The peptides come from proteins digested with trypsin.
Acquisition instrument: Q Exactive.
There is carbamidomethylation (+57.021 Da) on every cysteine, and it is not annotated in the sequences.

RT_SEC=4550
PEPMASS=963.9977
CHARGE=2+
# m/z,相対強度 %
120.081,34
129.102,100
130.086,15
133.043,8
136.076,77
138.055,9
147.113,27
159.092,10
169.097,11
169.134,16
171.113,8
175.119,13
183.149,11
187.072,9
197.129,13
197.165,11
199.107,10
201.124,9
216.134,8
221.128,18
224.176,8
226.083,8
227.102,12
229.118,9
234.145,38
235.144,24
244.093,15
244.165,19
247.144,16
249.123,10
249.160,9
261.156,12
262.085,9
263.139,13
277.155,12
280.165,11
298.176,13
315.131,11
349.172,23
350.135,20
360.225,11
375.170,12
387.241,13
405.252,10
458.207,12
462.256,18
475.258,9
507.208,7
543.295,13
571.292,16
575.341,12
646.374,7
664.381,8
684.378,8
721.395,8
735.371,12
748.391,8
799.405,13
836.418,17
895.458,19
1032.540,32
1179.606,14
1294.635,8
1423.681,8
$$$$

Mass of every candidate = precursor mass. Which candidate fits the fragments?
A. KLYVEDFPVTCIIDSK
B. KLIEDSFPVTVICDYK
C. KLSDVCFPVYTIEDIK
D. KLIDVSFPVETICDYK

(A)
The matched b and y ions number 14 for A, 1 for B, 1 for C and 1 for D.

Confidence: 0.99
Peak assignments:
120.081: F immonium
129.102: y1-H2O
130.086: y1-NH3
133.043: C(cam) immonium
136.076: Y immonium
147.113: y1
216.134: y2-H2O
224.176: b2-H2O
234.145: y2
280.165: PVT-H2O internal
298.176: PVT internal
349.172: y3
375.170: TCI internal
387.241: b3-H2O
405.252: b3
458.207: PVTC internal
462.256: y4
507.208: YVED internal
571.292: PVTCI internal
575.341: y5
684.378: PVTCII internal
735.371: y6
748.391: b6
836.418: y7
895.458: b7
1032.540: y9
1179.606: y10
1294.635: y11
1423.681: y12